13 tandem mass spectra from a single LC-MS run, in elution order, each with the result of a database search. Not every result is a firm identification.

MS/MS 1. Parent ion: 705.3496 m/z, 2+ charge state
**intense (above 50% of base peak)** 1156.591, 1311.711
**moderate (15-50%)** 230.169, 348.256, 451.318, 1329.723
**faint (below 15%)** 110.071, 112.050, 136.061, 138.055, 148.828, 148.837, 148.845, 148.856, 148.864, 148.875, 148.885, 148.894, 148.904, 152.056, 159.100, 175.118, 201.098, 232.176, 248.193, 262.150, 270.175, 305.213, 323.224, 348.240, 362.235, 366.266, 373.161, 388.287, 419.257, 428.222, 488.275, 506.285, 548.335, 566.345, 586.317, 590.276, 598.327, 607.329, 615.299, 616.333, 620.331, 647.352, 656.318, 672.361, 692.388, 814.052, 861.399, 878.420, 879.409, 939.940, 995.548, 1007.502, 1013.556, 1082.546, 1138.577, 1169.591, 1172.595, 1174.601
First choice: [+304.2071]-GGSGGGS[+79.9663]DK[+304.2071]
Estimated confidence: 0.90
Other candidates: none
Bond coverage: 6 of 8; Residues whose order the peaks leave open: G6-S7
Matched peaks: tag ion = 305.213 | b1 = 362.235 | b2 = 419.257 | y1 = 451.318 | b3-H2O = 488.275 | b3 = 506.285 | y2-H2O = 548.335 | y2 = 566.345 | b5 = 620.331 | y4-H3PO4 = 692.388 | b8-H3PO4 = 861.399

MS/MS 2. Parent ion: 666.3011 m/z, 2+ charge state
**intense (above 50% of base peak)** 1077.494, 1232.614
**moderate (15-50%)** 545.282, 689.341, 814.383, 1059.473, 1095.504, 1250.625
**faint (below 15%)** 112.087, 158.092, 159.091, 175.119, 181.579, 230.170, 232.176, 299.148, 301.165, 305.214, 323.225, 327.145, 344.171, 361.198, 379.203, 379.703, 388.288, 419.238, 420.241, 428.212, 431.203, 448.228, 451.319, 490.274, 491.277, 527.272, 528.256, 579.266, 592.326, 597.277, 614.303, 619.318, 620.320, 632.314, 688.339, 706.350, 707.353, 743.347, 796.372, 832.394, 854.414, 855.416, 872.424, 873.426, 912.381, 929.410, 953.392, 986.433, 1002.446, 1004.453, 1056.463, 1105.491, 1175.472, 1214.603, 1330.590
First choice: [+304.2071]-DAES[+79.9663]PSWR
Estimated confidence: 0.99
Other candidates: none
Bond coverage: 7 of 7; Residues whose order the peaks leave open: none
Matched peaks: imm R-NH3 = 112.087 | y1-NH3 = 158.092 | imm W = 159.091 | y1 = 175.119 | tag ion = 305.214 | y2-NH3 = 344.171 | y2 = 361.198 | b1 = 420.241 | y3-NH3 = 431.203 | y3 = 448.228 | b2 = 491.277 | y4-H2O = 527.272 | y4-NH3 = 528.256 | y4 = 545.282 | a3 = 592.326 | y5-H3PO4 = 614.303 | b3 = 620.320 | b4-H3PO4 = 689.341 | y6-H3PO4 = 743.347 | y7-H3PO4 = 814.383 | b6-H3PO4 = 873.426 | b6-H2O = 953.392

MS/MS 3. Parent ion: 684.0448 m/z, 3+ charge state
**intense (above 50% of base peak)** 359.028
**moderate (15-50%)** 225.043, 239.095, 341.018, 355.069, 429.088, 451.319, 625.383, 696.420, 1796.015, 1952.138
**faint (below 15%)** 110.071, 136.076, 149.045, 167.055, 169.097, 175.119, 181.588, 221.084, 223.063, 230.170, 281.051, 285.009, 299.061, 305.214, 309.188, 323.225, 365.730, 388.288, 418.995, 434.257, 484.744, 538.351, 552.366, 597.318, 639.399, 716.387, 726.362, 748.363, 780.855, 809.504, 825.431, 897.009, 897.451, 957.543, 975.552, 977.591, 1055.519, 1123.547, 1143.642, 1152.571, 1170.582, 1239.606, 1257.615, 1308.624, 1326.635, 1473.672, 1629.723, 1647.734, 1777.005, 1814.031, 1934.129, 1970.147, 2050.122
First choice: [+304.2071]-SRS[+79.9663]LSASPALGSTK[+304.2071]
Estimated confidence: 0.75
Other candidates: [+304.2071]-S[+79.9663]RSLSASPALGSTK[+304.2071] (prob. 0.25)
The fragments leave the site open.
Matched peaks for the leading candidate: tag ion = 305.214 | b3-H3PO4++ = 309.188 | b4-H3PO4++ = 365.730 | y1 = 451.319 | b6-H2O++ = 484.744 | y2 = 552.366 | y3 = 639.399 | y4 = 696.420 | y5 = 809.504 | b5-H2O = 897.451 | b7-H3PO4 = 975.552 | y7 = 977.591 | b7-H2O = 1055.519 | b9-H3PO4 = 1143.642 | b8-H2O = 1152.571 | b8 = 1170.582 | prec = 2050.122

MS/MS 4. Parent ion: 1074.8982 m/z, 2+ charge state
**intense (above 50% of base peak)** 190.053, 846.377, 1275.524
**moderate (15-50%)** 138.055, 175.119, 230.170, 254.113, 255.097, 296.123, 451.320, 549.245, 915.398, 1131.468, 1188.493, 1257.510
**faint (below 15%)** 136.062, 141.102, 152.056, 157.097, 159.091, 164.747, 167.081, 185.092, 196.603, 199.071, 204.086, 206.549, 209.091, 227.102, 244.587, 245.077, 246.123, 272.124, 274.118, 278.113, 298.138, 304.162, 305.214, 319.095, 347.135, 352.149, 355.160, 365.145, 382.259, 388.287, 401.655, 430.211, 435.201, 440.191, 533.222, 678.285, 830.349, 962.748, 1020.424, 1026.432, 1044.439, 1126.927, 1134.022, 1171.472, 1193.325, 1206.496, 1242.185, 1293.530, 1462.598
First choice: [+42.0106]-M[+15.9949]EPSSWSGSES[+79.9663]PAENMER
Estimated confidence: 0.98
Other candidates: none
Bond coverage: 8 of 17; Residues whose order the peaks leave open: P3-S11, P12-A13
Matched peaks: int PS-CO = 157.097 | imm W = 159.091 | int PS-H2O = 167.081 | y1 = 175.119 | int PS = 185.092 | b1 = 190.053 | int EP-H2O = 209.091 | int EP = 227.102 | int SW-CO = 246.123 | int PSS-H2O = 254.113 | b2-CH4SO = 255.097 | int PSS = 272.124 | int SW = 274.118 | int PAE = 298.138 | y2 = 304.162 | b2 = 319.095 | b3-CH4SO = 352.149 | y3 = 435.201 | y4 = 549.245 | y5 = 678.285 | y7 = 846.377 | y8-H3PO4 = 915.398 | y9-H3PO4 = 1044.439 | y10-H3PO4 = 1131.468 | y11-H3PO4 = 1188.493 | y12-H3PO4 = 1275.524

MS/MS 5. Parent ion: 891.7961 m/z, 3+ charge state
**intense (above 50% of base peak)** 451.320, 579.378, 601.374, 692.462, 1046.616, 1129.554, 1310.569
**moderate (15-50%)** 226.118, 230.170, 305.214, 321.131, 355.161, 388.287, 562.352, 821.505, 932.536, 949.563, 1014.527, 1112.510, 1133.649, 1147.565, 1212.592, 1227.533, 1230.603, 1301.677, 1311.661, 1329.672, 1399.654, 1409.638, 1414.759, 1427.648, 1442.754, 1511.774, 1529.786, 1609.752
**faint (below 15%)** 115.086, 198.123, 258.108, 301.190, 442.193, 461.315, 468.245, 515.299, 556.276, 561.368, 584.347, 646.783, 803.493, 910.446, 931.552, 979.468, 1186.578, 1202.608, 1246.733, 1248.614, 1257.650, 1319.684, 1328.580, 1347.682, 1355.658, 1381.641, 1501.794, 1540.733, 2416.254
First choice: [+304.2071]-RAS[+79.9663]PNSDDTVLSPQELQK[+304.2071]
Estimated confidence: 0.99
Other candidates: none
Bond coverage: 13 of 17; Residues whose order the peaks leave open: A2-N5, S6-D7
Matched peaks: int PQ-CO = 198.123 | int PQ = 226.118 | int QE = 258.108 | b3-H3PO4++ = 301.190 | tag ion = 305.214 | int PQE = 355.161 | int SPQE = 442.193 | y1 = 451.320 | b1 = 461.315 | int PQEL = 468.245 | y6-NH3++ = 515.299 | y2-H2O = 561.368 | y2-NH3 = 562.352 | y2 = 579.378 | b3-H3PO4 = 601.374 | y3 = 692.462 | y4-H2O = 803.493 | y4 = 821.505 | b5 = 910.446 | y5-H2O = 931.552 | y5-NH3 = 932.536 | y5 = 949.563 | b6-H2O = 979.468 | b7-H3PO4 = 1014.527 | y6 = 1046.616 | b7 = 1112.510 | b8-H3PO4 = 1129.554 | y7 = 1133.649 | b8 = 1227.533 | b9-H3PO4 = 1230.603 | y8 = 1246.733 | b9-H2O = 1310.569 | b9 = 1328.580 | b10-H3PO4 = 1329.672 | a10 = 1399.654 | b10-H2O = 1409.638 | b10 = 1427.648 | b11-H3PO4 = 1442.754 | b12-H3PO4 = 1529.786 | b11 = 1540.733 | b12-H2O = 1609.752

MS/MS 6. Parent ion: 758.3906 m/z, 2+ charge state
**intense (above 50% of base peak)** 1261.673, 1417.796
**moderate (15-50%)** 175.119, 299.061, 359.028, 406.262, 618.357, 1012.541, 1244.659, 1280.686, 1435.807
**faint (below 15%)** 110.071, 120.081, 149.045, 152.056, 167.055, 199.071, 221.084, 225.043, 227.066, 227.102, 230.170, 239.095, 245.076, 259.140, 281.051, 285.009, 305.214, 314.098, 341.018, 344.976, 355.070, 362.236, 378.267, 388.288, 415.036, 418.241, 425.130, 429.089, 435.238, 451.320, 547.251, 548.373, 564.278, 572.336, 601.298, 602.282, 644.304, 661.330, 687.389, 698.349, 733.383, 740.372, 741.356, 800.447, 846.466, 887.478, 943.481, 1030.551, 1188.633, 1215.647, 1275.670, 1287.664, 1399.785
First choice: [+304.2071]-TPS[+79.9663]LDSIAATR
Estimated confidence: 0.95
Other candidates: none
Bond coverage: 6 of 10; Residues whose order the peaks leave open: P2-S3, S6-I7, A8-T10
Matched peaks: y1 = 175.119 | y2-NH3 = 259.140 | tag ion = 305.214 | a1 = 378.267 | b1 = 406.262 | y4 = 418.241 | y10-NH3++ = 547.251 | b3-H3PO4 = 572.336 | y6 = 618.357 | y7 = 733.383 | b5-H3PO4 = 800.447 | y8 = 846.466 | b6-H3PO4 = 887.478 | y10-H3PO4 = 1012.541

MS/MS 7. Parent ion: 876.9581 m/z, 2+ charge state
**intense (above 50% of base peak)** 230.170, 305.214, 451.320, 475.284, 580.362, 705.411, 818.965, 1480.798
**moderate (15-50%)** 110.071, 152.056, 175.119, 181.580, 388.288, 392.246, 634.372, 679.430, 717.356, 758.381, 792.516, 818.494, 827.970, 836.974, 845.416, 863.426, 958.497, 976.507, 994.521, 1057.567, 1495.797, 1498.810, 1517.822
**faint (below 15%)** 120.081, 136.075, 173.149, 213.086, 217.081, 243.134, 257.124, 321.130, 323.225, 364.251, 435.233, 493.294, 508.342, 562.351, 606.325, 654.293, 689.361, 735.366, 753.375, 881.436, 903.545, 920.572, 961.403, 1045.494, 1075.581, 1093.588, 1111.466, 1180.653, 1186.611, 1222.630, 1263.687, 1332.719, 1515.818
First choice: [+304.2071]-ST[+79.9663]MEQLVEK[+304.2071]
Estimated confidence: 0.98
Other candidates: none
Bond coverage: 7 of 8; Residues whose order the peaks leave open: M3-E4
Matched peaks: tag ion = 305.214 | a1 = 364.251 | b1 = 392.246 | y1 = 451.320 | b2-H3PO4 = 475.284 | y2-H2O = 562.351 | y2 = 580.362 | b3-H3PO4 = 606.325 | y3 = 679.430 | b4-H3PO4 = 735.366 | y4 = 792.516 | prec-H3PO4++ = 827.970 | b5-H3PO4 = 863.426 | y5-NH3 = 903.545 | y5 = 920.572 | b5 = 961.403 | b6-H3PO4 = 976.507 | b7-H3PO4 = 1075.581 | y7 = 1180.653 | y8-H3PO4 = 1263.687

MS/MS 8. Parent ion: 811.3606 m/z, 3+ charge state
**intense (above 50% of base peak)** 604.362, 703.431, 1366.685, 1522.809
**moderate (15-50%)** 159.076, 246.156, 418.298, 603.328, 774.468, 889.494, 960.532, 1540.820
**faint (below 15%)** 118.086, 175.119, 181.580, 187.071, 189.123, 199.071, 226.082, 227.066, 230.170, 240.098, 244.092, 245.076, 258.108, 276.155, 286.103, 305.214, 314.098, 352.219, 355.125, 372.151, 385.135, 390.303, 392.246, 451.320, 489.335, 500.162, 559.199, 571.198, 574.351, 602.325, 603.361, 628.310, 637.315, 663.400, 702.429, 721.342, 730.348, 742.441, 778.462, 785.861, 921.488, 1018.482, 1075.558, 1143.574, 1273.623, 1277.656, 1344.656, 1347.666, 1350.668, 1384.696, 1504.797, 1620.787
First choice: [+304.2071]-LADVADADS[+79.9663]EADENEQVSAV
Estimated confidence: 0.99
Other candidates: none
Bond coverage: 11 of 19; Residues whose order the peaks leave open: S9-V17
Matched peaks: y1 = 118.086 | y2 = 189.123 | int ADA = 258.108 | y3 = 276.155 | tag ion = 305.214 | int NEQ = 372.151 | a1 = 390.303 | b1 = 418.298 | b2 = 489.335 | b3 = 604.362 | b4 = 703.431 | b5 = 774.468 | b6 = 889.494 | b7 = 960.532 | b8 = 1075.558 | b10-H3PO4 = 1273.623 | b11-H3PO4 = 1344.656

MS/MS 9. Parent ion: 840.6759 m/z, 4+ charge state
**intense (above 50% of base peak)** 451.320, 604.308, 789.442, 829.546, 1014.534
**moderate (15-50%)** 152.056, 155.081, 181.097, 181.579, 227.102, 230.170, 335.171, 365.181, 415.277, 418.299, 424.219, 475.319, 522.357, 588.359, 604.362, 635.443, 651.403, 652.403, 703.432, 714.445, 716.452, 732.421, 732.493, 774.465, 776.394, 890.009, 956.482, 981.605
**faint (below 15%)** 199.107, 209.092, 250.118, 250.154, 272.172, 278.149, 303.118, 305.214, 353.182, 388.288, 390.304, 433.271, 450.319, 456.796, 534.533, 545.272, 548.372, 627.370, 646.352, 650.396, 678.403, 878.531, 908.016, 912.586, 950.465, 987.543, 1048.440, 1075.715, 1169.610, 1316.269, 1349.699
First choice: [+304.2071]-LGEQGPEPGPT[+79.9663]PPQTPTPPST[+79.9663]PPLAK[+304.2071]
Estimated confidence: 0.60
Other candidates: [+304.2071]-LGEQGPEPGPTPPQTPT[+79.9663]PPST[+79.9663]PPLAK[+304.2071] (prob. 0.20); [+304.2071]-LGEQGPEPGPTPPQT[+79.9663]PTPPST[+79.9663]PPLAK[+304.2071] (prob. 0.15)
The fragments leave the site open.
Matched peaks for the leading candidate: tag ion = 305.214 | a1 = 390.304 | y5++ = 415.277 | b1 = 418.299 | int PPQT = 424.219 | y1 = 451.320 | y6-H3PO4++ = 456.796 | b2 = 475.319 | y2 = 522.357 | b3 = 604.362 | y3 = 635.443 | y9++ = 646.352 | b4 = 732.421 | y4 = 732.493 | b5 = 789.442 | y5 = 829.546 | y15-H3PO4++ = 908.016 | y6-H3PO4 = 912.586 | b9 = 1169.610 | b11-H3PO4 = 1349.699

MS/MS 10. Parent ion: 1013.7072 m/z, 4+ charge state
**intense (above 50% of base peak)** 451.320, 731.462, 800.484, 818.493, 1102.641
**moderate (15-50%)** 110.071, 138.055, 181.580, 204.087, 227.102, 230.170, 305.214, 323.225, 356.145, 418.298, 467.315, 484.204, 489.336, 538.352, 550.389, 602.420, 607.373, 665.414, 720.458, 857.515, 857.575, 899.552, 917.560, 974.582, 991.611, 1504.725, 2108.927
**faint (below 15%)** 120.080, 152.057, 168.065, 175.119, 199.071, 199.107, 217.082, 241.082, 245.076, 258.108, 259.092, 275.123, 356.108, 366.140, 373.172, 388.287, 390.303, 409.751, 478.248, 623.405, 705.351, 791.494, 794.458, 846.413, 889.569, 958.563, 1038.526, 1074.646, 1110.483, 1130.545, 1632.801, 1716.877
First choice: [+304.2071]-IALESVGQPEEQMESGNC[+57.0215]SGGDDDWTHLS[+79.9663]SK[+304.2071]
Estimated confidence: 0.98
Other candidates: none
Bond coverage: 13 of 30; Residues whose order the peaks leave open: P9-M13, E14-T26, H27-L28
Matched peaks: imm H = 110.071 | int ES-H2O = 199.071 | int PE-CO = 199.107 | int ES = 217.082 | int PE = 227.102 | int EE-H2O = 241.082 | int EQ = 258.108 | int EE = 259.092 | tag ion = 305.214 | int PEE = 356.145 | int ESVG = 373.172 | a1 = 390.303 | b1 = 418.298 | y1 = 451.320 | y5++ = 478.248 | int QPEE = 484.204 | b2 = 489.336 | y2 = 538.352 | b3 = 602.420 | y3-H3PO4 = 607.373 | y3 = 705.351 | y4-H3PO4 = 720.458 | b4 = 731.462 | b5-H2O = 800.484 | b5 = 818.493 | y5-H3PO4 = 857.515 | a6 = 889.569 | b6-H2O = 899.552 | b6 = 917.560 | y6-H3PO4 = 958.563 | b7 = 974.582 | y6-H2O = 1038.526 | a8 = 1074.646 | b8 = 1102.641 | b13 = 1716.877 | y17-H3PO4 = 2108.927

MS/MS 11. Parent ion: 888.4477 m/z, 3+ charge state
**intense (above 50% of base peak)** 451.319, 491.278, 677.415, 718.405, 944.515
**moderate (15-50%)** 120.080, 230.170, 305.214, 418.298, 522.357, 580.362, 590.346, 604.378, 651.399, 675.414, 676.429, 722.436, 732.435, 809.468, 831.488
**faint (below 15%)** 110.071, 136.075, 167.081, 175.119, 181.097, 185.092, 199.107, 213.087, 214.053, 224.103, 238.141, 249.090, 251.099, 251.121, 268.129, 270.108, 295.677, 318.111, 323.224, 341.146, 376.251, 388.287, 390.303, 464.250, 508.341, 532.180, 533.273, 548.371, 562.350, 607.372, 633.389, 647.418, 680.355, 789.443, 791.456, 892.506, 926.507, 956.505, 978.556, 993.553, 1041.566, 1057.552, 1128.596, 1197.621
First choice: [+304.2071]-LWAGPDPSS[+79.9663]PTLTM[+15.9949]SAEAK[+304.2071]
Estimated confidence: 0.85
Other candidates: [+304.2071]-LWAGPDPSSPT[+79.9663]LTM[+15.9949]SAEAK[+304.2071] (prob. 0.10)
The fragments leave the site open.
Bond coverage: 14 of 18; Residues whose order the peaks leave open: P5-D6, S9-L12
Matched peaks for the leading candidate: int PS-H2O = 167.081 | int PT-H2O = 181.097 | int PS = 185.092 | int PT = 199.107 | int PD = 213.087 | int TM[+15.9949] = 249.090 | int GPD = 270.108 | tag ion = 305.214 | int AGPD = 341.146 | a1 = 390.303 | b1 = 418.298 | y1 = 451.319 | y2 = 522.357 | b2 = 604.378 | y3-H2O = 633.389 | a3 = 647.418 | y3 = 651.399 | b3 = 675.414 | y4 = 722.436 | b4 = 732.435 | y5-H2O = 791.456 | y5 = 809.468 | y6-CH4SO = 892.506 | b6-H2O = 926.507 | b6 = 944.515 | y6 = 956.505 | y7-CH4SO = 993.553 | b7 = 1041.566 | y7 = 1057.552 | b8 = 1128.596 | b9-H3PO4 = 1197.621

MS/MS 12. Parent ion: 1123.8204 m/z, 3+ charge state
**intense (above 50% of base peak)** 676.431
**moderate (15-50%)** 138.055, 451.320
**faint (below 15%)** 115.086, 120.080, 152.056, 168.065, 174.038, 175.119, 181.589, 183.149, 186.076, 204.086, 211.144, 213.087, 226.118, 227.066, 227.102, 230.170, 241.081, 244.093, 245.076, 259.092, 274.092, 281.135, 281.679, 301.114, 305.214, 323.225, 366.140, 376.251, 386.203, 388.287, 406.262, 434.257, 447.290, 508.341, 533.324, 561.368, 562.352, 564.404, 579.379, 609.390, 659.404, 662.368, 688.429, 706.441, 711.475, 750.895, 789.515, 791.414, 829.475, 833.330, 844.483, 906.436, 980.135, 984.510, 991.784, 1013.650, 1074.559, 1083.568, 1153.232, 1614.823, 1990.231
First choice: [+304.2071]-VEEEDTGDPFGFDSDDES[+79.9663]LPVSS[+79.9663]K[+304.2071]
Estimated confidence: 0.55
Other candidates: [+304.2071]-VEEEDTGDPFGFDSDDES[+79.9663]LPVS[+79.9663]SK[+304.2071] (prob. 0.15); [+304.2071]-VEEEDT[+79.9663]GDPFGFDSDDESLPVSS[+79.9663]K[+304.2071] (prob. 0.10); [+304.2071]-VEEEDTGDPFGFDS[+79.9663]DDESLPVSS[+79.9663]K[+304.2071] (prob. 0.05)
The fragments leave the site open.
Matched peaks for the leading candidate: imm F = 120.080 | tag ion = 305.214 | y1 = 451.320 | b2 = 533.324 | b3 = 662.368 | y4-H3PO4 = 706.441 | b4 = 791.414 | b5 = 906.436 | y7-H3PO4 = 1083.568

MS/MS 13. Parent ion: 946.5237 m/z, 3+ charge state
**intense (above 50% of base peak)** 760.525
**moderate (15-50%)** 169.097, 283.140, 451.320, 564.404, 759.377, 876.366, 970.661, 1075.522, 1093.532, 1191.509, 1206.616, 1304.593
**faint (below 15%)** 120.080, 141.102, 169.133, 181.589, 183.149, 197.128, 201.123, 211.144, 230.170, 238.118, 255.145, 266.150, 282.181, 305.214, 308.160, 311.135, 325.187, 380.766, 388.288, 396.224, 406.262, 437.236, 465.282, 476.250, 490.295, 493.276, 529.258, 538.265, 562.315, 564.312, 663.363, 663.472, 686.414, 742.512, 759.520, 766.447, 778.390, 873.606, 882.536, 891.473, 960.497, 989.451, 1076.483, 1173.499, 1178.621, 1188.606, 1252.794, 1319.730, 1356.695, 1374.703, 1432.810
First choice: [+304.2071]-TSS[+79.9663]TDLSDIPALPANPIPVIK[+304.2071]
Estimated confidence: 0.45
Other candidates: [+304.2071]-TS[+79.9663]STDLSDIPALPANPIPVIK[+304.2071] (prob. 0.35); [+304.2071]-TSST[+79.9663]DLSDIPALPANPIPVIK[+304.2071] (prob. 0.15)
The fragments leave the site open.
Matched peaks for the leading candidate: int PA-CO = 141.102 | int PA = 169.097 | int PV-CO = 169.133 | int IP-CO = 183.149 | int PV = 197.128 | int LS = 201.123 | int IP = 211.144 | int IPA = 282.181 | int PAN = 283.140 | tag ion = 305.214 | int NPI = 325.187 | y4++ = 380.766 | int LPAN = 396.224 | b1 = 406.262 | y1 = 451.320 | int PANPI = 493.276 | b3-H3PO4 = 562.315 | int PALPAN = 564.312 | y2 = 564.404 | b4-H3PO4 = 663.363 | y3 = 663.472 | y4-H2O = 742.512 | y4 = 760.525 | b5-H3PO4 = 778.390 | y5 = 873.606 | b5 = 876.366 | b6-H3PO4 = 891.473 | y6 = 970.661 | b6 = 989.451 | b7 = 1076.483 | b8-H3PO4 = 1093.532 | b8-H2O = 1173.499 | b8 = 1191.509 | b9-H3PO4 = 1206.616 | y9 = 1252.794 | b9 = 1304.593 | b11-H3PO4 = 1374.703

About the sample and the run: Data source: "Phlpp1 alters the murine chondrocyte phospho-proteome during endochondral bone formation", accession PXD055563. Taxon: Mus musculus. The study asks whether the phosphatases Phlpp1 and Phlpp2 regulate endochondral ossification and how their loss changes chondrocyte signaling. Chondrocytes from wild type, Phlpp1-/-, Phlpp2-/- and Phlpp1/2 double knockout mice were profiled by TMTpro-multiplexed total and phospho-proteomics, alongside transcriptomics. Sample details: material: chondrocytes; extract: phosphopeptide enriched (Fe-NTA); fraction: 04. The proteins had been digested by trypsin. The instrument used was Orbitrap Fusion Lumos.